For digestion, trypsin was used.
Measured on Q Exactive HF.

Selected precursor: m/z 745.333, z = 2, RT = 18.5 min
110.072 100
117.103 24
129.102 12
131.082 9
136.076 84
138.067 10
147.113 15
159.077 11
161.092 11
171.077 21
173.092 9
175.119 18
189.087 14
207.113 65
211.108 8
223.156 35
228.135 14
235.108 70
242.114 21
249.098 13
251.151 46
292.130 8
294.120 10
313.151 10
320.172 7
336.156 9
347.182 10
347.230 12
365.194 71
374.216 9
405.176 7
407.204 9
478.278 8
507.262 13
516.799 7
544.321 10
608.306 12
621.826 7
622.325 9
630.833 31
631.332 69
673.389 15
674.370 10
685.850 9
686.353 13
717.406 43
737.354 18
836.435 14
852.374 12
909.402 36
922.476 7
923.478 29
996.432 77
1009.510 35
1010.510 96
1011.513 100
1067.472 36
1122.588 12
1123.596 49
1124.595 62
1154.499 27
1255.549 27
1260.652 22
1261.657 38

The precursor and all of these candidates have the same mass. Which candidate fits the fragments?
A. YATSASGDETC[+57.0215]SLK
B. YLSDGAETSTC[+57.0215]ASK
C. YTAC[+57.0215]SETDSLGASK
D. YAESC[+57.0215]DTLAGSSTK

A: YATSASGDETC[+57.0215]SLK.

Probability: 99%
Marked peaks:
147.113  y1
347.230  y3
507.262  y4
608.306  y5
737.354  y6
852.374  y7
909.402  y8
996.432  y9
1067.472  y10
1154.499  y11
1255.549  y12
235.108  b2
336.156  b3
129.102  y1-H2O
405.176  b4-H2O
207.113  a2
136.076  imm(Y)